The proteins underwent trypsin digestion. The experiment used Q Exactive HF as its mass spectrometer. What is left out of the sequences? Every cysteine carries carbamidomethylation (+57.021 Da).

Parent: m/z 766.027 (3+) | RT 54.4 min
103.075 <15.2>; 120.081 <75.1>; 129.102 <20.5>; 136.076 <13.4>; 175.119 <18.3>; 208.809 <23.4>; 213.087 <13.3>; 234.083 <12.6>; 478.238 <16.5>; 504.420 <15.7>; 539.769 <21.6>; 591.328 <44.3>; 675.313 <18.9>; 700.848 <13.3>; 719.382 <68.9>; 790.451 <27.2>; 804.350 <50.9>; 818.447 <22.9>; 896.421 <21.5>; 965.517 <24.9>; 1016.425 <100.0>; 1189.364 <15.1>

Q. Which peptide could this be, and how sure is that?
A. RSSFLQVFNNSPDESSYYR (very high, 99%)

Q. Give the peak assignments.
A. y1 +R 175.119, y5 675.313, y6 +E 804.350, y8 +PD 1016.425, b4 478.238, b5 +L 591.328, b6 +Q 719.382, b7 +V 818.447, b8 +F 965.517, a7 790.451, int(PD) 213.087, immonium F 120.081, immonium Y 136.076